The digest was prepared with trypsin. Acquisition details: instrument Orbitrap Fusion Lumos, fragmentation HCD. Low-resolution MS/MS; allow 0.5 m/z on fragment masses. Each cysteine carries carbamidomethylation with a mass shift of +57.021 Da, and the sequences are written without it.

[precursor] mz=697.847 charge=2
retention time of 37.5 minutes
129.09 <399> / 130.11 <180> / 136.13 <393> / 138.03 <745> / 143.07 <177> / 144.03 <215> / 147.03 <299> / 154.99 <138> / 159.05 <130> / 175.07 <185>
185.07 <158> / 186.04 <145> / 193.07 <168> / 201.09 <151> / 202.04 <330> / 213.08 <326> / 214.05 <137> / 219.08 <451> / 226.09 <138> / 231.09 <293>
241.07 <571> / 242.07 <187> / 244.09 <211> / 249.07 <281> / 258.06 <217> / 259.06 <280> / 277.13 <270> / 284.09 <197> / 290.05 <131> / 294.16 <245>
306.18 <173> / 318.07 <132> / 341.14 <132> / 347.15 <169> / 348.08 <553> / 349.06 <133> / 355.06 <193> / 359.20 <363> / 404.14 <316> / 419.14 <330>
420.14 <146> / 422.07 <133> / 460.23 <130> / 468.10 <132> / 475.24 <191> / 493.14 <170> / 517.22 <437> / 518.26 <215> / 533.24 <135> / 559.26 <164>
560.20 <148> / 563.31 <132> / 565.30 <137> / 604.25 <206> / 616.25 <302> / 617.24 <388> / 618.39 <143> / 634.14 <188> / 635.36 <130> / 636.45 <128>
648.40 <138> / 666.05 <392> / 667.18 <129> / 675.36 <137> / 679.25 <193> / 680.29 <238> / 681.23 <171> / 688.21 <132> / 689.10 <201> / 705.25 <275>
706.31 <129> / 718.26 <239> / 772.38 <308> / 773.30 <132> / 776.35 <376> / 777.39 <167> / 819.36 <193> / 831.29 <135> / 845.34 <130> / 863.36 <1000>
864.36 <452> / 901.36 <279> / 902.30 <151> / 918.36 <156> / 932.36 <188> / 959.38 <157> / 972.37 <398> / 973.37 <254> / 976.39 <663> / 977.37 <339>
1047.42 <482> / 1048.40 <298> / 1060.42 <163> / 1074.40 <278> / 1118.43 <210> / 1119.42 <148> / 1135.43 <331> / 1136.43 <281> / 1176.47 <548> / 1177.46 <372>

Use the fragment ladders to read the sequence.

Precursor m/z 697.847 at 2+ works out to 1393.679 Da neutral mass.

Reading the y ions from the C-terminus, with water plus a proton (19.018) as the start:
y1 147.03: +128.01 = K/Q
y3 347.15: +200.12 = maybe A + E, or L/I + S, or T + V; order not shown
y4 475.24: +128.09 = K/Q
y5 604.25: +129.01 = E
y6 705.25: +101.00 = T
y7 776.35: +71.10 = A
y8 863.36: +87.01 = S
y9 976.39: +113.03 = L/I
y10 1047.42: +71.03 = A
y11 1176.47: +129.05 = E
Last y ion to MH+: 218.22 = maybe A + F, or A + M(+15.99), or M + S; order not shown

b ladder from the N-terminus, baseline proton = 1.007:
b2 219.08: +218.07 = maybe A + F, or A + M(+15.99), or M + S; order not shown
b3 348.08: +129.00 = E
b4 419.14: +71.06 = A
b 1135.43: +716.29 = a gap, not read here
The last b ion falls 241.25 short of MH+ minus water, which corresponds to maybe K/Q + L/I; order not shown

From b 1135.43, y 347.15 and the neutral mass: 86.89 = S
From b 1135.43, y 147.03 and the neutral mass: 113.23 = L/I

What the steps support is <gap 218.07>EALSATE(K/Q)SL(K/Q); they leave the rest open. L is written for L/I.

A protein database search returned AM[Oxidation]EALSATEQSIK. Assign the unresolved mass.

The gap of 218.07 is AM[Oxidation], calculated 218.073.
Total: 1393.676 Da calculated, 1393.679 Da from the precursor.

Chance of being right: 99%
Assignments: 129.09 is y1-H2O, 147.03 is y1, 201.09 is b2-H2O, 219.08 is b2, 347.15 is y3, 348.08 is b3, 419.14 is b4, 475.24 is y4, 604.25 is y5, 705.25 is y6, 706.31 is y6 iso1, 776.35 is y7, 777.39 is y7 iso1, 845.34 is y8-H2O, 863.36 is y8, 864.36 is y8 iso1, 976.39 is y9, 977.37 is y9 iso1, 1047.42 is y10, 1118.43 is b11-NH3, 1119.42 is b11-NH3 iso1, 1135.43 is b11, 1136.43 is b11 iso1, 1176.47 is y11, 1177.46 is y11 iso1